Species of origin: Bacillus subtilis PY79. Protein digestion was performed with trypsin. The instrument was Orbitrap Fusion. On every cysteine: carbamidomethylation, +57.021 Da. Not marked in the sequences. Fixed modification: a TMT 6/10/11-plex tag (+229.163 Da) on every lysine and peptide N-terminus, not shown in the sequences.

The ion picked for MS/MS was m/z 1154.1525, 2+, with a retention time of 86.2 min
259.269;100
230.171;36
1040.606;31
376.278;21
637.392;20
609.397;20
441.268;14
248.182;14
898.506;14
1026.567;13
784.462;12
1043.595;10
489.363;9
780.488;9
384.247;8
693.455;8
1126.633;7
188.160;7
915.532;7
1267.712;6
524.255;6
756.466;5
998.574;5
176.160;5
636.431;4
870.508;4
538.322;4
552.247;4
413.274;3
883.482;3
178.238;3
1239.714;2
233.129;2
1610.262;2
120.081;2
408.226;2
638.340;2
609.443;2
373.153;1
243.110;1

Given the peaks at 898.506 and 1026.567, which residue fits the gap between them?
The residue matching the gap of 128.061 is glutamine (Q), residue mass 128.059.

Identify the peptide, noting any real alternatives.
PGGPVFNQQLPYSGFIK - 99%

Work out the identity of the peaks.
tag ion = 230.171 | y7 = 1040.606 | y1 = 376.278 | b5 = 637.392 | a5 = 609.397 | b3 = 441.268 | b7 = 898.506 | b8 = 1026.567 | b6 = 784.462 | y2 = 489.363 | y5 = 780.488 | b2 = 384.247 | y4 = 693.455 | b10 = 1267.712 | a6 = 756.466 | a8 = 998.574 | y3 = 636.431 | a7 = 870.508 | b4 = 538.322 | internal PYSGF = 552.247 | a3 = 413.274 | a10 = 1239.714 | imm. F = 120.081 | internal NQ = 243.110

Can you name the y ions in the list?
y1, y2, y3, y4, y5 and y7.

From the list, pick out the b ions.
b2, b3, b4, b5, b6, b7, b8 and b10.

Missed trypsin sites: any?
Count: 0.

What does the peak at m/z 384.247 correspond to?
mz=384.247; ion=b2; description=the first 2 residues (PG), charge 1+